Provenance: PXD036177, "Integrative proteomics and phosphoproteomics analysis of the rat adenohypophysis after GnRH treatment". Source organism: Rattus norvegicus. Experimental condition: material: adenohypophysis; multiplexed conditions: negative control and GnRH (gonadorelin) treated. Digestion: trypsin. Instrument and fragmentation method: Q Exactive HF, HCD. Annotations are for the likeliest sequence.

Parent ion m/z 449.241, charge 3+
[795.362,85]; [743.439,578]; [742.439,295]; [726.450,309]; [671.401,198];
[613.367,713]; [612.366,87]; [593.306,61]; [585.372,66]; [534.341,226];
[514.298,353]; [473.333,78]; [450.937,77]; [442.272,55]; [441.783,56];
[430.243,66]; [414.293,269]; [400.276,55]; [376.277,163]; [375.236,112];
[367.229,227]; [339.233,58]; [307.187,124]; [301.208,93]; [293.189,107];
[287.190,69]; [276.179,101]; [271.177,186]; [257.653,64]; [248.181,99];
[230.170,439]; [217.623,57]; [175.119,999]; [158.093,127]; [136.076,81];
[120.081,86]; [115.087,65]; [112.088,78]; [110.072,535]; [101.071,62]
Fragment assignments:
- 175.119: y1+
- 110.072: Imm-H
- 230.170: tag ion
- 414.293: b2+
- 158.093: y1-NH3+
- 375.236: y3+
- 276.179: b3++
- 301.208: b1+
- 795.362: y6+
- 112.088: Imm-R-NH3
- 593.306: y4+
Top candidate: (+229.16)-ALHSDW(+31.99)LSR
Reliability: good
Calculated mass: 1344.6989 Da
Bonds covered: 6 of 8
Protein: N(4)-(Beta-N-acetylglucosaminyl)-L-asparaginase (Aga, P30919)
Residues: 153-161
Organism: Rattus norvegicus
Neutral mass: 1344.701 Da